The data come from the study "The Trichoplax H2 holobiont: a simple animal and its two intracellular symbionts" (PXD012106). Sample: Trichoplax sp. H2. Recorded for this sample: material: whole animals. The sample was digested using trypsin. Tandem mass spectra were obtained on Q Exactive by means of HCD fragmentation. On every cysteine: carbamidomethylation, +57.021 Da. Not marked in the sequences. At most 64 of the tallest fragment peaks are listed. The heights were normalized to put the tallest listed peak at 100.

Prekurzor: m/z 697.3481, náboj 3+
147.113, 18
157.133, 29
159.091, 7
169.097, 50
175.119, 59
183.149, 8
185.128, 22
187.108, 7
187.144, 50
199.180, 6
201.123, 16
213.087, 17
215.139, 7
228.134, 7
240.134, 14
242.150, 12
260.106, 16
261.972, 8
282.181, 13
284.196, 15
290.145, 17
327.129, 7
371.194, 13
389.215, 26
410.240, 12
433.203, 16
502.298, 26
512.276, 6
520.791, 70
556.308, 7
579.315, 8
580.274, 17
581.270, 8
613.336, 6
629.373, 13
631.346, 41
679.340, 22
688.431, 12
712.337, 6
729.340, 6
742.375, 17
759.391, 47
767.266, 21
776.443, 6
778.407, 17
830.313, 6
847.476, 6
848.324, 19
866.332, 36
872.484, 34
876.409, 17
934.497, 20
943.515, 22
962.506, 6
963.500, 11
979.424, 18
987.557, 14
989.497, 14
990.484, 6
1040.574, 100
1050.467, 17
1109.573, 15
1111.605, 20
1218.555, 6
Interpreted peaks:
175.119 → y1
290.145 → y2
389.215 → y3
502.298 → y4
631.346 → y5
759.391 → y6
872.484 → y7
943.515 → y8
1040.574 → y9
520.791 → y9++
1111.605 → y10
556.308 → y10++
767.266 → b7
866.332 → b8
979.424 → b9
1050.467 → b10
1218.555 → b12
613.336 → y5-H2O
742.375 → y6-NH3
371.194 → y6-H2O++
512.276 → y9-NH3++
848.324 → b8-H2O
157.133 → IA-CO internal
169.097 → AP internal
185.128 → IA internal
240.134 → APA internal
242.150 → LQ internal
282.181 → IAP internal
284.196 → VIA internal
410.240 → PALQ internal
Peptide call: FGSEGCEVIAPALQEIVDR
How sure: high
Not ruled out: n/a
Molecular formula: C90H144N24O31S
Calculated mass: 2089.0150 Da
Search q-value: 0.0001
Residues whose order the peaks leave open: F1-E7